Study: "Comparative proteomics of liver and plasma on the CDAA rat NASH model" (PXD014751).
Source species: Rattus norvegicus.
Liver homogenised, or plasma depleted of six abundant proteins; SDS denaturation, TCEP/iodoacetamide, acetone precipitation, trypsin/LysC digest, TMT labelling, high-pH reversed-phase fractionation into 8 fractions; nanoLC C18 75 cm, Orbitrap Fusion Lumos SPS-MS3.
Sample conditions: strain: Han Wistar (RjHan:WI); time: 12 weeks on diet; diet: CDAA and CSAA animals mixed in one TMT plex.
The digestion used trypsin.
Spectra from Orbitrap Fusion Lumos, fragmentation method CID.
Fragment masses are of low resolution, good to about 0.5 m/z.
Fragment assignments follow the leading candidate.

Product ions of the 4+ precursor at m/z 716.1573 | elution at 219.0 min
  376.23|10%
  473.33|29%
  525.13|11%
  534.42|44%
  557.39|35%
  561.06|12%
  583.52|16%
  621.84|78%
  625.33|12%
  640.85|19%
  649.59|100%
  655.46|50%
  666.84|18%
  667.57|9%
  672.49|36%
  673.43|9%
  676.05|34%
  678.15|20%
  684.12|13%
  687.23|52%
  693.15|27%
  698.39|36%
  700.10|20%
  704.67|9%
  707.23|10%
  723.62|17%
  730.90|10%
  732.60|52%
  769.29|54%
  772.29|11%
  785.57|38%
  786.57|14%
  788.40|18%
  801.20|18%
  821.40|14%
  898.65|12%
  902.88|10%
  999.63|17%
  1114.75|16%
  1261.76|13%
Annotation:
621.84 b(11)³⁺
769.29 b(15)³⁺
732.60 b(8)²⁺
655.46 b(12)³⁺ or y(6)-NH3
785.57 y(7)
672.49 y(6)
557.39 y(5)
676.05 b(7)²⁺
693.15 b(13)³⁺
700.10 y(12)²⁺
788.40 b(16)³⁺
801.20 b(9)²⁺
999.63 y(9)
1114.75 y(10)
583.52 b(10)³⁺
786.57 y(7)+i
821.40 b(17)³⁺
1261.76 y(11)
625.33 b(6)²⁺
898.65 y(8)
730.90 b(14)³⁺
673.43 y(6)+i
Ranked matches:
  (tmt)-EK(tmt)EYLQTLHFDTLLDGVILR - 99%
Chemical formula: C126[13C]8H215N29[15N]2O37; Calculated mass: 2860.6104 Da; Error: -3.6 ppm; Matched intensity: 58%; Bonds covered: 12 of 19; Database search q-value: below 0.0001; Protein match: 3'-phosphoadenosine 5'-phosphosulfate synthase 2 (Papss2, F7FL77); Residues: 273-292; Protein's organism: Rattus norvegicus